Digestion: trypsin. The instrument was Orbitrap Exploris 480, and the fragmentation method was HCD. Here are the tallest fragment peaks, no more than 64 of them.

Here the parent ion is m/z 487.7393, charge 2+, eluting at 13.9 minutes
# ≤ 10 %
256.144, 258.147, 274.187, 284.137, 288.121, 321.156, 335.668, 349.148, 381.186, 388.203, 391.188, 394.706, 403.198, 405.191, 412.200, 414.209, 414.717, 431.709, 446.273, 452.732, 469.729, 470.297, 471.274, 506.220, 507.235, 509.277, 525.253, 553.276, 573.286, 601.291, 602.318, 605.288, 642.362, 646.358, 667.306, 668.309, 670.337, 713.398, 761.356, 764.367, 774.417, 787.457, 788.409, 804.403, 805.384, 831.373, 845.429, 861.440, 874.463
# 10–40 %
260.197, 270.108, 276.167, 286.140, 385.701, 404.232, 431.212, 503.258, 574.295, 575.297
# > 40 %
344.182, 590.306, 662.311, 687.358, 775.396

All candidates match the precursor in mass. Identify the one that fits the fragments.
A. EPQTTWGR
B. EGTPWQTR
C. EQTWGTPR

Option B, EGTPWQTR. b and y ion matches: 1 for A, 9 for B and 1 for C.

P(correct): 0.99
Annotation:
y2 +TR	276.167
y3 +Q	404.232
y4 +W	590.306
y5 +P	687.358
y5++	344.182
y6 +T	788.409
y6++	394.706
y7 +G	845.429
b3 +EGT	288.121
y4-NH3	573.286
y5-NH3	670.337
y5-NH3++	335.668
y6-H2O++	385.701
y7-H2O++	414.209
b3-H2O	270.108
internal PWQ	412.200